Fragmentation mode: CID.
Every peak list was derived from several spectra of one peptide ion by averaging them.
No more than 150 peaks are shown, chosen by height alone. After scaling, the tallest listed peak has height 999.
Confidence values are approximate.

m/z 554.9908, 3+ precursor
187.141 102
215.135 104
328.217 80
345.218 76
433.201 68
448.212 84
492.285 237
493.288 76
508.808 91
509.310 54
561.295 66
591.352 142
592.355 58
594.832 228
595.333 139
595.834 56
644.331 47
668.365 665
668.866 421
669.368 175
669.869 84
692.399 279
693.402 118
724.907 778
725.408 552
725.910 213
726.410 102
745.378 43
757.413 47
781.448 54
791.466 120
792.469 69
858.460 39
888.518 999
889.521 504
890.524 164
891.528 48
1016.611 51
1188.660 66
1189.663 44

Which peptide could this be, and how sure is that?
TLLFGDKPVTVFGIR
Match confidence: confident, 99%

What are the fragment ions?
187.141 [a2], 215.135 [b2], 328.217 [b3], 345.218 [y3], 433.201 [internal LFGD], 448.212 [internal FGDK], 492.285 [y4], 493.288 [y4 isotope], 508.808 [y9^2+], 509.310 [y9^2+ isotope], 591.352 [y5], 592.355 [y5 isotope], 594.832 [y11^2+], 595.333 [y11^2+ isotope], 595.834 [y11^2+ 2nd isotope], 668.365 [y12^2+], 668.866 [y12^2+ isotope], 669.368 [y12^2+ 2nd isotope], 669.869 [y12^2+ 3rd isotope], 692.399 [y6], 693.402 [y6 isotope], 724.907 [y13^2+], 725.408 [y13^2+ isotope], 725.910 [y13^2+ 2nd isotope], 726.410 [y13^2+ 3rd isotope], 757.413 [b7-H2O], 781.448 [y14^2+], 791.466 [y7], 792.469 [y7 isotope], 888.518 [y8], 889.521 [y8 isotope], 890.524 [y8 2nd isotope], 891.528 [y8 3rd isotope], 1016.611 [y9], 1188.660 [y11], 1189.663 [y11 isotope]

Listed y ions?
y3, y4, y5, y6, y7, y8, y9, y11, y12, y13 and y14.

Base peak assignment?
Assignment for m/z 888.518: y8, i.e. the last 8 residues (PVTVFGIR), charge 1+.

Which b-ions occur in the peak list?
b2 and b3.